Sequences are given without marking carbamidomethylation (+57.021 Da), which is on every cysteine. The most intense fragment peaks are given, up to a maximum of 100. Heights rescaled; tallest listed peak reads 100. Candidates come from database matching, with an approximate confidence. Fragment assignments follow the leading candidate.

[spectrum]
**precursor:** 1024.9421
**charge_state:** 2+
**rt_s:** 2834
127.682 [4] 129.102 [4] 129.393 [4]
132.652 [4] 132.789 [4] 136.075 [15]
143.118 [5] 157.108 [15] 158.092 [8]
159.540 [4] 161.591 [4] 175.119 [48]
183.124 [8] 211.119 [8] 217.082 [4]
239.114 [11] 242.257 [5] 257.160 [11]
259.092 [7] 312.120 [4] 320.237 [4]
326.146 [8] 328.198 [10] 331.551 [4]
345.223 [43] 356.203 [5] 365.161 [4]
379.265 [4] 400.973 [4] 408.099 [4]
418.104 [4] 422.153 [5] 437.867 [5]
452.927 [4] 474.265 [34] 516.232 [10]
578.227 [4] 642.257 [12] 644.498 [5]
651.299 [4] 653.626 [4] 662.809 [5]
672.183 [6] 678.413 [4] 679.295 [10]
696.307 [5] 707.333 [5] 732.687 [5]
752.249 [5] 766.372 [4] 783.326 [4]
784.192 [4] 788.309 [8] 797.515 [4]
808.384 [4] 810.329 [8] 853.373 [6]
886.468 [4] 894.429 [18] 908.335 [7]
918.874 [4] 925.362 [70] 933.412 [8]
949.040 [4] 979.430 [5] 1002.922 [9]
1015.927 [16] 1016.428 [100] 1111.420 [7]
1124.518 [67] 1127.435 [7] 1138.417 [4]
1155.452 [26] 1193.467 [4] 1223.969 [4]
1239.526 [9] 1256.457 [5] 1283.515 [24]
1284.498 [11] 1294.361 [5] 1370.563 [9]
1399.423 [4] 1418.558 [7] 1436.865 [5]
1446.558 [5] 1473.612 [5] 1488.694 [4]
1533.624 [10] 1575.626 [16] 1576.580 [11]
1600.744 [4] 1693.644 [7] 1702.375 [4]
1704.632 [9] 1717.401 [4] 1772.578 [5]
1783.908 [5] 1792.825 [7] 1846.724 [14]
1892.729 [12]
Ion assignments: 175.12 = y1 +R, 345.22 = y3 +AV, 474.27 = y4 +E, 766.37 = y6 +YE, 894.43 = y7 +Q, 1124.52 = y9 +TE, 1239.53 = y10 +D, 356.20 = b3 +RAQ, 516.23 = b4 +C, 679.30 = b5 +Y, 810.33 = b6 +M, 925.36 = b7 +D, 1155.45 = b9 +TE, 578.23 = b9++, 1283.52 = b10 +Q, 642.26 = b10++, 1446.56 = b11 +Y, 1575.63 = b12 +E, 788.31 = b12++, 157.11 = y1-H2O, 158.09 = y1-NH3, 257.16 = y2-NH3, 328.20 = y3-NH3, 211.12 = b2-NH3, 908.34 = b7-NH3, 1138.42 = b9-NH3, 651.30 = a5, 1015.93 = prec-H2O++, 1016.43 = prec-NH3++, 217.08 = int DT, 259.09 = int EE, 422.15 = int YEE, 136.08 = immonium Y
Ranked matches:
  RAQCYMDTEQYEEAVR (prob. 0.99)
PTMs: only the fixed ones
Elemental formula: C84H129N25O31S2
Calculated mass: 2047.8728 Da
Mass error: -1.5 ppm
Bonds covered: 11 of 15
From protein: DnaJ homolog subfamily C member 7 (DNAJC7, Q99615)
Protein positions: 334-349
Residues whose order the peaks leave open: R1-Q3, T8-E9, A14-V15

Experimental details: Sample source (organism): Homo sapiens. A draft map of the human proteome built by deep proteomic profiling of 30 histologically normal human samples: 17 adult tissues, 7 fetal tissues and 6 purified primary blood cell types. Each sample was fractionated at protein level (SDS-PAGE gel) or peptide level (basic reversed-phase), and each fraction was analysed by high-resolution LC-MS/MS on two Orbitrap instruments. Digested with trypsin. Spectra were acquired by HCD fragmentation.